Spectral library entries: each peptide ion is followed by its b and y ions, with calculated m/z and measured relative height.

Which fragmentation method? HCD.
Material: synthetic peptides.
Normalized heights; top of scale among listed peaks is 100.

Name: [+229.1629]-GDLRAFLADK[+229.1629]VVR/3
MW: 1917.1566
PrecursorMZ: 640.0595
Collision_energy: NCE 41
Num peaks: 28
175.119 59 y1
274.187 5 y2
287.192 5 b1
336.206 13 b4(2+)
365.760 33 y4(2+)
371.724 2 b5(2+)
373.256 5 y3
402.219 100 b2
423.274 2 y5(2+)
445.258 3 b6(2+)
458.793 2 y6(2+)
501.800 3 b7(2+)
515.303 5 b3
537.319 2 b8(2+)
588.869 2 y8(2+)
594.832 28 b9(2+)
624.387 7 y9(2+)
671.404 5 b4
730.514 26 y4
742.441 3 b5
758.980 57 y11(2+)
773.461 5 b10(2+)
822.995 5 b11(2+)
916.578 3 y6
1029.662 3 y7
1176.730 3 y8
1188.657 7 b9
1247.767 5 y9

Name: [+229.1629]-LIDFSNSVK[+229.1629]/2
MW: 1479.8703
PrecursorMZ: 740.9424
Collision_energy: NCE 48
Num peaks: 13
343.254 100 b1
376.276 45 y1
456.338 20 b2
475.344 10 y2
562.376 8 y3
571.365 58 b3
676.419 3 y4
718.434 7 b4
763.451 3 y5
805.466 5 b5
910.520 2 y6
919.509 4 b6
1006.541 2 b7

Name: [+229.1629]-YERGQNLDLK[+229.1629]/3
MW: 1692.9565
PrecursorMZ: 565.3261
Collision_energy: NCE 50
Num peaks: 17
339.692 15 b3(2+)
368.203 7 b4(2+)
376.276 100 y1
393.234 74 b1
489.254 16 b6(2+)
489.360 83 y2
522.276 80 b2
545.796 4 b7(2+)
603.309 25 b8(2+)
604.387 34 y3
717.471 7 y4
735.399 46 b4
831.514 3 y5
863.457 6 b5
977.500 18 b6
1016.594 3 y7
1205.611 13 b8

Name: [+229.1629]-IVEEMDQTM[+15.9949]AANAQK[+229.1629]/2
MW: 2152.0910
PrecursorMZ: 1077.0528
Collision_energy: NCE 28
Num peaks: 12
343.254 80 b1
376.276 80 y1
442.323 60 b2
504.334 40 y2
571.365 60 b3
575.371 40 y3
689.414 60 y4
700.408 60 b4
760.451 40 y5
946.475 100 b6
1074.534 40 b7
1207.630 20 y9

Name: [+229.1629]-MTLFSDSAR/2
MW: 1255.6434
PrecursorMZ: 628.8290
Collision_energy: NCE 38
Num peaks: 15
175.119 63 y1
246.156 5 y2
333.188 100 y3
361.211 27 b1
448.215 4 y4
462.258 25 b2
535.247 7 y5
575.342 32 b3
682.315 10 y6
722.411 21 b4
795.400 8 y7
809.443 9 b5
896.447 24 y8
924.470 49 b6
1011.502 12 b7

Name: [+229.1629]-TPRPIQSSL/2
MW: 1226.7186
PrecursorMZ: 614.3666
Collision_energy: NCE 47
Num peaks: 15
132.102 21 y1
219.134 23 y2
306.166 2 y3
331.218 100 b1
341.216 5 b4(2+)
397.758 4 b5(2+)
434.225 4 y4
461.787 4 b6(2+)
505.303 2 b7(2+)
548.819 2 b8(2+)
584.372 2 b3
644.361 9 y6
794.509 2 b5
800.462 1 y7
897.515 12 y8

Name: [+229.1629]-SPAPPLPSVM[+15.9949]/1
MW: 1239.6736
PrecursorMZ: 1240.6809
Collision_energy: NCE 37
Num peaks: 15
166.053 5 y1
265.122 6 y2
317.202 40 b1
352.154 2 y3
414.255 6 b2
449.206 27 y4
485.292 100 b3
562.291 1 y5
582.345 19 b4
659.343 2 y6
679.398 5 b5
756.396 20 y7
792.482 26 b6
976.567 4 b8
1075.635 1 b9

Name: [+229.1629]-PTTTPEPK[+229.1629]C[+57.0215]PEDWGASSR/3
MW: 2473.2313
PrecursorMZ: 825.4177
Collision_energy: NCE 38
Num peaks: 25
175.119 15 y1
262.151 5 y2
332.164 3 y6(2+)
349.183 3 y3
420.220 5 y4
428.271 10 b2
477.242 8 y5
529.318 17 b3
630.366 33 b4
655.890 20 b8(2+)
663.321 100 y6
735.905 15 b9(2+)
778.348 9 y7
809.896 65 y12(2+)
848.953 6 b11(2+)
856.461 28 b6
906.466 40 b12(2+)
922.944 22 y14(2+)
973.467 5 y15(2+)
999.506 2 b13(2+)
1004.443 20 y9
1063.535 2 b15(2+)
1074.515 3 y17(2+)
1150.567 8 b17(2+)
1164.474 7 y10